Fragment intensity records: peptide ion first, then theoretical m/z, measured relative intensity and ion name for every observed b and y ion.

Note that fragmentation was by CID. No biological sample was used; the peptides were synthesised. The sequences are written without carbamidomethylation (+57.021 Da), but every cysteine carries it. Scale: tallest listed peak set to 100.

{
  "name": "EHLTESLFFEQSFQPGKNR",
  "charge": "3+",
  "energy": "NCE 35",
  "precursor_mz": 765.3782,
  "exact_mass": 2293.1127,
  "mz_array": [957.97, 1014.51, 842.93, 907.45, 742.87, 571.33, 799.41, 669.33, 267.11, 380.19, 939.44, 699.39, 531.28, 846.46, 933.49, 286.17, 467.25, 595.80, 610.28, 1061.55, 417.26, 474.28, 681.32, 724.84, 810.40],
  "intensity_array": [100, 98, 49, 37, 20, 16, 10, 8, 7, 6, 6, 5, 3, 3, 3, 2, 2, 2, 2, 2, 1, 1, 1, 1, 1],
  "ion": ["y16^2+", "y17^2+", "y14^2+", "y15^2+", "y12^2+", "y5", "y13^2+", "y11^2+", "b2", "b3", "b16^2+", "y6", "y9^2+", "y7", "y8", "y5^2+", "y8^2+", "y10^2+", "b5", "y9", "y3", "y4", "b11^2+", "b12^2+", "b7"]
}

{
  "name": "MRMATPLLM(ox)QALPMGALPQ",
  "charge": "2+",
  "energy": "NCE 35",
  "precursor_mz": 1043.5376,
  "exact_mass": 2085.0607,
  "mz_array": [1373.71, 921.98, 1842.95, 713.37, 865.43, 970.50, 914.50, 978.02, 1260.63, 1495.80, 591.27, 1025.54, 1729.86, 826.45, 1061.53, 357.21, 801.41, 1601.80, 829.92, 1172.58, 897.49, 1189.59, 1285.66, 490.23, 1596.85, 1658.82, 616.31, 1798.93],
  "intensity_array": [100, 87, 79, 52, 26, 18, 15, 14, 14, 14, 13, 13, 12, 9, 8, 7, 6, 6, 5, 5, 4, 4, 4, 3, 3, 3, 1, 1],
  "ion": ["b12", "b17^2+", "b17", "y7", "b16^2+", "b18^2+", "b8", "y18^2+", "b11", "y14", "b5", "y10", "b16", "y8", "b9", "y3", "b7", "b14", "b15^2+", "y11", "y9", "b10", "y12", "b4", "y15", "b15", "y6", "y17"]
}

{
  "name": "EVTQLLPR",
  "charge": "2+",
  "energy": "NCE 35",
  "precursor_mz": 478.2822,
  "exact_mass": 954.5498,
  "mz_array": [272.17, 385.26, 498.34, 364.23, 727.45, 684.39, 571.31, 626.40, 175.12, 229.12, 413.76, 313.70, 458.22, 330.17],
  "intensity_array": [100, 56, 22, 20, 16, 14, 9, 6, 4, 4, 4, 3, 3, 1],
  "ion": ["y2", "y3", "y4", "y6^2+", "y6", "b6", "b5", "y5", "y1", "b2", "y7^2+", "y5^2+", "b4", "b3"]
}

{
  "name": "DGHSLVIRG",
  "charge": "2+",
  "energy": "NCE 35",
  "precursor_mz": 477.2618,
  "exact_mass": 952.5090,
  "mz_array": [391.24, 644.41, 439.75, 557.38, 419.75, 444.29, 310.11, 397.15, 345.22, 609.30, 510.23, 232.14, 279.19, 722.38],
  "intensity_array": [100, 83, 46, 36, 31, 27, 25, 15, 14, 10, 8, 5, 5, 5],
  "ion": ["y7^2+", "y6", "b8^2+", "y5", "y8^2+", "y4", "b3", "b4", "y3", "b6", "b5", "y2", "y5^2+", "b7"]
}

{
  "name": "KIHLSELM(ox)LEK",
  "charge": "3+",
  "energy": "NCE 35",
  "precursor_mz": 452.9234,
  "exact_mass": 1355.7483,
  "mz_array": [649.36, 536.27, 605.83, 778.40, 389.24, 614.83, 379.25, 865.43, 290.18, 354.71, 411.25, 325.18, 433.22, 489.76, 541.31, 492.33, 558.29, 147.11, 484.77, 246.67, 276.16, 708.40, 268.64, 579.36],
  "intensity_array": [100, 95, 89, 89, 84, 74, 68, 63, 47, 47, 47, 37, 37, 37, 37, 26, 26, 21, 21, 16, 16, 16, 11, 5],
  "ion": ["y5", "y4", "b10^2+", "y6", "y3", "y10^2+", "b3", "y7", "b5^2+", "b6^2+", "b7^2+", "y5^2+", "y7^2+", "y8^2+", "b9^2+", "b4", "y9^2+", "y1", "b8^2+", "b4^2+", "y2", "b6", "y4^2+", "b5"]
}

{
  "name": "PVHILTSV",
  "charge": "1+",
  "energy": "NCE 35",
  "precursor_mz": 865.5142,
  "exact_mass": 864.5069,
  "mz_array": [748.44, 661.40, 560.36, 447.27, 669.39, 334.19, 532.33, 419.25],
  "intensity_array": [100, 80, 77, 44, 24, 18, 10, 7],
  "ion": ["b7", "b6", "b5", "b4", "y6", "b3", "y5", "y4"]
}

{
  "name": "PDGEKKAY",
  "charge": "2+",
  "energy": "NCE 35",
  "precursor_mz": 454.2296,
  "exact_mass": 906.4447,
  "mz_array": [363.69, 695.37, 182.08, 726.38, 348.19, 213.09, 405.70, 509.31, 381.21, 253.12, 399.15, 810.40, 655.34, 328.17, 527.25, 638.35, 270.11, 319.68, 255.16],
  "intensity_array": [100, 84, 57, 54, 50, 44, 34, 29, 28, 25, 25, 25, 24, 21, 18, 9, 6, 6, 3],
  "ion": ["b7^2+", "y6", "y1", "b7", "y6^2+", "b2", "y7^2+", "y4", "y3", "y2", "b4", "y7", "b6", "b6^2+", "b5", "y5", "b3", "y5^2+", "y4^2+"]
}

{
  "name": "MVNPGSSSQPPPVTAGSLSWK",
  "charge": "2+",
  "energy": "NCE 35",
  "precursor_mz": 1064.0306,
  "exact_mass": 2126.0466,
  "mz_array": [1239.67, 891.95, 888.39, 948.98, 1142.62, 849.45, 1454.76, 677.36, 748.40, 1278.61, 1367.73, 1541.80, 673.30, 760.33, 985.44, 1045.57, 1379.66, 1450.70, 1707.84, 420.22, 620.34, 1782.90],
  "intensity_array": [100, 53, 34, 14, 8, 6, 4, 3, 3, 3, 3, 3, 2, 2, 2, 2, 2, 2, 2, 1, 1, 1],
  "ion": ["y12", "y18^2+", "b9", "y19^2+", "y11", "y8", "y14", "y6", "y7", "b13", "y13", "y15", "b7", "b8", "b10", "y10", "b14", "b15", "b18", "y3", "y5", "y18"]
}

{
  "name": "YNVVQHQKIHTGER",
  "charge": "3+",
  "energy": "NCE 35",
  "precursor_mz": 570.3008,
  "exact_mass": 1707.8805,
  "mz_array": [666.86, 716.39, 553.30, 278.11, 767.89, 599.29, 555.81, 773.42, 377.18, 462.23, 476.25, 617.33, 624.34, 175.12, 712.37, 499.26, 300.15, 741.37, 356.69, 361.18, 420.74, 484.77, 840.47, 869.43, 371.19, 604.31, 674.86, 968.53, 703.37, 997.52, 181.10, 435.22, 1110.61],
  "intensity_array": [100, 82, 61, 47, 35, 32, 29, 27, 22, 19, 19, 17, 16, 11, 11, 9, 7, 7, 6, 6, 6, 6, 5, 4, 3, 3, 3, 3, 2, 2, 1, 1, 1],
  "ion": ["y11^2+", "y12^2+", "y9^2+", "b2", "b13^2+", "y5", "b9^2+", "y13^2+", "b3", "y4", "b4", "y10^2+", "b10^2+", "y1", "y6", "b8^2+", "y5^2+", "b6", "y6^2+", "y3", "y7^2+", "y8^2+", "y7", "b7", "b6^2+", "b5", "b11^2+", "y8", "b12^2+", "b8", "y3^2+", "b7^2+", "b9"]
}

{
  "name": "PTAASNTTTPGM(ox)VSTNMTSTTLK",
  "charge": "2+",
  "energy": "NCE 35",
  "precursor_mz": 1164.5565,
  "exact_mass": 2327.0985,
  "mz_array": [1483.71, 1146.51, 1584.76, 1083.54, 1685.81, 845.40, 1182.60, 996.50, 1786.86, 1245.58, 650.37, 781.41, 895.46, 1900.90, 1987.93, 542.26, 549.32, 643.30, 999.47, 1029.99, 1065.51, 1116.03, 1329.64, 1332.61, 1386.66, 462.29, 1547.70],
  "intensity_array": [100, 25, 20, 14, 8, 7, 6, 5, 5, 4, 3, 3, 3, 3, 3, 2, 2, 2, 2, 2, 2, 2, 2, 2, 2, 1, 1],
  "ion": ["y14", "b12", "y15", "y10", "y16", "b9", "y11", "y9", "y17", "b13", "y6", "y7", "y8", "y18", "y19", "b6", "y5", "b7", "b11", "y20^2+", "y21^2+", "y22^2+", "y12", "b14", "y13", "y4", "b16"]
}

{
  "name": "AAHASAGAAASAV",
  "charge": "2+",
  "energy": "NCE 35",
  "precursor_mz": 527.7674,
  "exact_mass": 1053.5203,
  "mz_array": [469.23, 509.25, 492.25, 433.71, 779.38, 390.19, 708.34, 866.41, 456.73, 347.19, 489.27, 276.16, 438.21, 418.23, 189.12, 617.33, 937.45, 354.67, 637.31, 283.64, 351.18, 546.29, 704.36],
  "intensity_array": [100, 85, 57, 49, 43, 33, 30, 26, 18, 16, 16, 13, 13, 8, 7, 7, 7, 5, 5, 3, 3, 3, 3],
  "ion": ["b12^2+", "b6", "y12^2+", "b11^2+", "b10", "b10^2+", "b9", "b11", "y11^2+", "y4", "y6", "y3", "b5", "y5", "y2", "y8", "b12", "b9^2+", "b8", "b7^2+", "b4", "y7", "y9"]
}

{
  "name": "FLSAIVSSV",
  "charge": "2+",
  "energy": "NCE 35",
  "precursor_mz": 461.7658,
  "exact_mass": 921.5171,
  "mz_array": [532.31, 631.38, 391.22, 292.15, 805.45, 348.19, 504.30, 662.37, 205.12, 261.16, 718.41, 419.23],
  "intensity_array": [100, 99, 72, 57, 12, 9, 8, 8, 7, 6, 6, 3],
  "ion": ["b5", "b6", "y4", "y3", "b8", "b3", "y5", "y7", "y2", "b2", "b7", "b4"]
}

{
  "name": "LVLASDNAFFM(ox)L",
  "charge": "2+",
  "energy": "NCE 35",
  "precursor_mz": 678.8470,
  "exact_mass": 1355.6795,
  "mz_array": [1078.56, 931.49, 426.21, 573.27, 784.42, 279.14, 1031.45, 960.41, 599.34, 326.24, 873.38, 1225.59, 397.28, 644.31, 484.31, 713.38, 758.35, 1144.53, 213.16],
  "intensity_array": [100, 93, 82, 71, 64, 46, 46, 43, 32, 25, 25, 25, 21, 21, 18, 14, 14, 14, 11],
  "ion": ["b10", "b9", "y3", "y4", "b8", "y2", "y9", "y8", "b6", "b3", "y7", "b11", "b4", "y5", "b5", "b7", "y6", "y10", "b2"]
}

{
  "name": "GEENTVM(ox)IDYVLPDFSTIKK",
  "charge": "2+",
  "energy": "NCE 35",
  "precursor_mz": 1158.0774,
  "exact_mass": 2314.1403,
  "mz_array": [935.52, 1048.60, 630.27, 1310.74, 1425.76, 1685.88, 723.44, 1538.85, 1380.64, 1147.67, 1267.55, 1000.52, 1065.05, 1005.42, 890.39, 576.37, 1129.57, 1592.71, 943.50, 777.31, 838.47, 892.98, 1085.02, 1168.48, 1784.95, 430.16, 489.34, 531.20, 713.38, 843.44, 1739.78, 1886.00],
  "intensity_array": [100, 66, 62, 42, 37, 24, 22, 20, 16, 15, 13, 12, 10, 9, 7, 6, 6, 6, 5, 3, 3, 3, 3, 3, 3, 2, 2, 2, 2, 2, 1, 1],
  "ion": ["y8", "y9", "b6", "y11", "y12", "y14", "y6", "y13", "b12", "y10", "b11", "y17^2+", "y18^2+", "b9", "b8", "y5", "y19^2+", "b14", "y16^2+", "b7", "y7", "y15^2+", "b19^2+", "b10", "y15", "b4", "y4", "b5", "y12^2+", "y14^2+", "b15", "y16"]
}